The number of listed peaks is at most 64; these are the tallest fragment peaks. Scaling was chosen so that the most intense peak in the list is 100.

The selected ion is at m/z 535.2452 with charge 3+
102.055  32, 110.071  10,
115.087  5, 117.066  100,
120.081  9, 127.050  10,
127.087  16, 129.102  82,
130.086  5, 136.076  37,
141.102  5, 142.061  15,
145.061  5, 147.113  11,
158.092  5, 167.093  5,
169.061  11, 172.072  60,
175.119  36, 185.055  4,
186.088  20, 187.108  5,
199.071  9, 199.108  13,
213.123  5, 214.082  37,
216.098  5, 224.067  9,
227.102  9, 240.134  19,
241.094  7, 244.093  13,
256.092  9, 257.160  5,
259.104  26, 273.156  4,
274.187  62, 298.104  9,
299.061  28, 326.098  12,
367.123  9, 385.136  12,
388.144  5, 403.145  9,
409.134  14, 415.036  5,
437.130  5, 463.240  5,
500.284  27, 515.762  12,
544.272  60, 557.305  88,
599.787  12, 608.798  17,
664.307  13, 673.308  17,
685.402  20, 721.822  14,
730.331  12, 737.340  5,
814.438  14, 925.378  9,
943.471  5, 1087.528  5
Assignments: 175.12 y1; 274.19 y2; 500.28 y4; 557.31 y5; 685.40 y6; 814.44 y7; 943.47 y8; 515.76 y9²⁺; 1087.53 y10; 544.27 y10²⁺; 608.80 y11²⁺; 673.31 y12²⁺; 730.33 y13²⁺; 145.06 b1; 259.10 b2; 388.14 b3; 158.09 y1-NH3; 257.16 y2-NH3; 463.24 y8-H2O²⁺; 599.79 y11-H2O²⁺; 664.31 y12-H2O²⁺; 721.82 y13-NH3²⁺; 241.09 b2-H2O; 117.07 a1; 199.11 int PE-CO; 216.10 int NE-CO; 227.10 int PE; 244.09 int NE; 403.15 int EEGS; 102.06 immonium E
Assignment: [Carbamidomethyl]-SNEEGSEEKGPEVR
Posterior probability: 90%
Close rivals: none in contention
PTMs: carbamidomethylation on the N-terminus
Calculated mass: 1602.7122 Da
Explained intensity: 56%
Protein match: 14-3-3 protein sigma (SFN, P31947)
Precursor neutral mass: 1602.714 Da

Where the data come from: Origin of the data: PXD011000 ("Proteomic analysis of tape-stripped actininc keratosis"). The specimen is from Homo sapiens. Conditions of this sample: material: skin stratum corneum (tape strip); clinical group: actinic keratosis lesion. Cleavage enzyme: trypsin. Note that the data were acquired on Q Exactive with HCD fragmentation.